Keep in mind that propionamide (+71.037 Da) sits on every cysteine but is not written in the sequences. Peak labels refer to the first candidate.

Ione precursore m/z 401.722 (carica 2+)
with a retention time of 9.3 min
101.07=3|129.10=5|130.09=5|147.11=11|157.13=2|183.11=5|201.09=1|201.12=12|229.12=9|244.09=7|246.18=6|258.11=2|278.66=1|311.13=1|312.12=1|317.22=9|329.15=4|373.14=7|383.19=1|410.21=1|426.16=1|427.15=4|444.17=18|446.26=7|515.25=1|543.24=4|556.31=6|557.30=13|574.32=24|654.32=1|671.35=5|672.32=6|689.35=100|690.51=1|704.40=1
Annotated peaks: 147.11 [y1 +K], 246.18 [y2 +V], 317.22 [y3 +A], 446.26 [y4 +E], 574.32 [y5 +Q], 689.35 [y6 +D], 229.12 [b2 +ID], 129.10 [y1-H2O], 130.09 [y1-NH3], 556.31 [y5-H2O], 557.30 [y5-NH3], 278.66 [y5-H2O++], 672.32 [y6-NH3], 201.12 [a2], 201.09 [internal-EA], 244.09 [internal-DQ], 258.11 [internal-QE], 311.13 [internal-QEA-H2O], 329.15 [internal-QEA], 373.14 [internal-DQE], 444.17 [internal-DQEA], 101.07 [immonium Q]
Match: IDQEAVK (99%)
Calculated monoisotopic mass: 801.4232 Da | Intensity explained: 90% | Backbone bonds with an ion: 6 of 6 | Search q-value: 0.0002 | Precursor neutral mass: 801.429 Da | Stretches of unproven order: none

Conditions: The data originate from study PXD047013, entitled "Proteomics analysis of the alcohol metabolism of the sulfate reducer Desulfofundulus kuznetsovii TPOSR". Species sampled: Desulfofundulus sp. TPOSR. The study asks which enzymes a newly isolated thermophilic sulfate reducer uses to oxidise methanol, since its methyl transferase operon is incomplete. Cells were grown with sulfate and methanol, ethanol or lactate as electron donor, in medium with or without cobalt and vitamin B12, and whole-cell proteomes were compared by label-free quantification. Conditions of this sample: strain: TPOSR (DSM 110707); genome: GCF_011393055.1; material: cells; treatment: lactate (20 mM) as electron donor; time: mid-exponential phase. For digestion, trypsin was used. Acquisition details: instrument Orbitrap Exploris 480, fragmentation HCD.